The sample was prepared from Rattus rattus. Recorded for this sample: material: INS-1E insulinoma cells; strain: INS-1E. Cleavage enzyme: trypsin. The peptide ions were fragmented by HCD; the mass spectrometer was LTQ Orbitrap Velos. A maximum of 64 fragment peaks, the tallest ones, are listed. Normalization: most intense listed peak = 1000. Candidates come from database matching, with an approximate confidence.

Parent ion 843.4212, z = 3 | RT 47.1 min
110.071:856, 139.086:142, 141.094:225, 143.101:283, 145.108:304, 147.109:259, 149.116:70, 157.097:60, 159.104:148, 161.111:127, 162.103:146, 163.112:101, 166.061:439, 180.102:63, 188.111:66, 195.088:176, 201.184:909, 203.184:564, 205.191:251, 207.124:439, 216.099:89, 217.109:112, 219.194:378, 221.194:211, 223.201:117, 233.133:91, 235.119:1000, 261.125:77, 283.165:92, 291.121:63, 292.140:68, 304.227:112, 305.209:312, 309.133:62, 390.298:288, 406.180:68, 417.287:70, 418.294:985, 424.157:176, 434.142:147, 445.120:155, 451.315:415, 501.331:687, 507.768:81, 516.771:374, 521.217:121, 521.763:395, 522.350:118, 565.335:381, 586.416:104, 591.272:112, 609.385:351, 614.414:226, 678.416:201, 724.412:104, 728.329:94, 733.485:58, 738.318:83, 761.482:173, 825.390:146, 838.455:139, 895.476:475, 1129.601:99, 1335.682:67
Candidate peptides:
* (+304.21)-IM(+15.99)LFTNEDDPHGNDSAK(+304.21) - 0.99
Modified residues: an iTRAQ 8-plex tag on the N-terminus, oxidation on M2 and an iTRAQ 8-plex tag on K17; Molecular formula: C94[13C]14H170N28[15N]2O37S; Theoretical neutral mass: 2527.2474 Da; Error: -2.2 ppm; Intensity explained: 44%; Bond coverage: 11 of 16; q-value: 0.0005; Stretches of unproven order: F4-D9
Labelled peaks: 110.071 is immonium H; 292.140 is int(PHG); 305.209 is whole tag; 309.133 is int(HGN); 390.298 is a1; 406.180 is int(PHGN); 418.294 is b1; 424.157 is int(HGND); 451.315 is y1; 501.331 is b2-CH4SO; 507.768 is y7-H2O^2+; 516.771 is y7^2+; 522.350 is y2; 565.335 is b2; 609.385 is y3; 614.414 is b3-CH4SO; 678.416 is b3; 724.412 is y4; 761.482 is b4-CH4SO; 838.455 is y5; 895.476 is y6; 1129.601 is y8; 1335.682 is b9-CH4SO